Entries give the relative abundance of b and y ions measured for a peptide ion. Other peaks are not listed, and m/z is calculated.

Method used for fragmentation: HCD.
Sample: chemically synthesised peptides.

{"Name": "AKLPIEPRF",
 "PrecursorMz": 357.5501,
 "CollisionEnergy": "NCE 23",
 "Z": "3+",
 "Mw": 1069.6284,
 "mz_values": [166.086,200.139,205.642,210.124,262.184,313.223,322.187,326.705,379.713,410.276,419.240,436.255,500.303,523.360,548.283,652.403,661.367,758.420],
 "intensity_values": [18,41,18,108,8,57,16,34,36,315,999,24,39,252,308,13,21,17],
 "label": ["y1","b2","b4++","y3++","b5++","b3","y2","b6++","y6++","b4","y3","y7++","y8++","b5","y4","b6","y5","y6"]}

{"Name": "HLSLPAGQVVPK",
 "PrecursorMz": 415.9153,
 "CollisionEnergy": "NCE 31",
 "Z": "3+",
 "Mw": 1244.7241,
 "mz_values": [147.113,221.655,244.166,251.150,274.663,310.182,338.182,338.692,343.234,398.240,402.722,442.302,451.266,548.319,570.361,619.356,676.378,698.420,795.472,804.436,903.505],
 "intensity_values": [280,5,913,361,109,37,231,41,150,86,8,107,999,12,28,87,30,132,24,69,12],
 "label": ["y1","y4++","y2","b2","b5++","b6++","b3","b7++","y3","y8++","b8++","y4","b4","b5","y5","b6","b7","y7","y8","b8","b9"]}

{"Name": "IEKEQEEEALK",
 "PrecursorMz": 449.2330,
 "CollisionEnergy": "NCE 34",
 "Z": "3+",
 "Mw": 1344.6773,
 "mz_values": [147.113,243.134,260.197,331.234,379.190,443.711,460.277,552.283,589.319,600.293,616.804,718.362,846.420,975.463,1086.495],
 "intensity_values": [999,173,365,396,63,43,384,887,343,93,840,383,360,732,43],
 "label": ["y1","b2","y2","y3","b6++","b7++","y4","y9++","y5","b10++","y10++","y6","y7","y8","b9"]}

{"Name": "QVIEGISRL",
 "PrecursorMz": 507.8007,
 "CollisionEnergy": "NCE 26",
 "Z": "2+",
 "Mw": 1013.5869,
 "mz_values": [132.102,228.134,288.203,337.695,341.218,375.235,394.237,470.261,488.319,545.341,640.366,674.383,787.467,886.536],
 "intensity_values": [88,366,36,24,68,280,140,44,83,849,24,856,999,84],
 "label": ["y1","b2","y2","y6++","b3","y3","y7++","b4","y4","y5","b6","y6","y7","y8"]}

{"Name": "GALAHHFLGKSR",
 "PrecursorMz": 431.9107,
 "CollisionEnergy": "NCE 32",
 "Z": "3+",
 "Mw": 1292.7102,
 "mz_values": [129.066,175.119,224.137,242.150,262.151,280.679,294.156,313.187,354.214,367.690,390.246,422.743,424.232,447.267,450.246,491.272,526.791,560.352,583.333,587.305,618.852,707.420,734.373,844.479],
 "intensity_values": [220,204,38,162,76,50,32,30,70,104,35,777,37,739,58,999,922,407,738,181,35,538,105,540],
 "label": ["b2","y1","y4++","b3","y2","y5++","b6++","b4","y6++","b7++","y3","y7++","b8++","y4","b5","y8++","y9++","y5","y10++","b6","y11++","y6","b7","y7"]}